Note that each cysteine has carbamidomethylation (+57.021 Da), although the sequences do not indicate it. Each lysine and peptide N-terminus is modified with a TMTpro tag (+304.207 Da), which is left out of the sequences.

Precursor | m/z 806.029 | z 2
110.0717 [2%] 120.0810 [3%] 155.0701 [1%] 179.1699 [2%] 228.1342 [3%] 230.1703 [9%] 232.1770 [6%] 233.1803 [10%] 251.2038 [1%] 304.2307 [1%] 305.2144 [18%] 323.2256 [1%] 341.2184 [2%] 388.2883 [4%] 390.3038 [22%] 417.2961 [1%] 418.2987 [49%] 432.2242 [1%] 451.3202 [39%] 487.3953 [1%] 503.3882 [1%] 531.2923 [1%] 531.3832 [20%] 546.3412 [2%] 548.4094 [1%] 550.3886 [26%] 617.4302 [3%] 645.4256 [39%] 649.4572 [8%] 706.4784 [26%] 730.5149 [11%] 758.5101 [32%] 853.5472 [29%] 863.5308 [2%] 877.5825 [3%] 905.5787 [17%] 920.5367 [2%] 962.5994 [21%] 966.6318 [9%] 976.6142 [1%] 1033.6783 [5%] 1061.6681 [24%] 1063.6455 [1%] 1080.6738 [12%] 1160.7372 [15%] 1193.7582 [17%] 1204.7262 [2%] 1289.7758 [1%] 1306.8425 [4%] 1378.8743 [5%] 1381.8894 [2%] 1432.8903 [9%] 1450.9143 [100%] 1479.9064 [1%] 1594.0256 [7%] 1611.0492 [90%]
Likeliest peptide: ILNIFGVVK, 99%
PTMs: only the fixed ones; Formula: C65[13C]14H133N13[15N]4O17; Intensity explained: 75%; Bond coverage: 8 of 8; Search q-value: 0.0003; From protein: Transferrin receptor protein 1 (TFRC, A0A9F2WJE5); Observed mass: 1610.043 Da; Residues the ladder does not order: none
Identified fragments:
451.3202	y1
550.3886	y2
649.4572	y3
706.4784	y4
853.5472	y5
966.6318	y6
1080.6738	y7
1193.7582	y8
418.2987	b1
531.3832	b2
645.4256	b3
758.5101	b4
905.5787	b5
962.5994	b6
1061.6681	b7
1160.7372	b8
1063.6455	y7-NH3
390.3038	a1
503.3882	a2
617.4302	a3
730.5149	a4
877.5825	a5
1033.6783	a7
1611.0492	prec
228.1342	internal LN
341.2184	internal LNI
432.2242	internal NIFG
120.0810	imm F
305.2144	intact tag

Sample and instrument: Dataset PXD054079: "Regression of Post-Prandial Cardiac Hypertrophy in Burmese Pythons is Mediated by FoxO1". Sample species: Python bivittatus. Recorded for this sample: material: heart ventricle tissue; mixed: pooled feeding timepoints (TMT multiplex). The digest was prepared with trypsin. What were the spectra measured on? Q Exactive HF-X. Peaks come from MaxQuant's processed lists, in which most multiply charged fragments are given as 1+.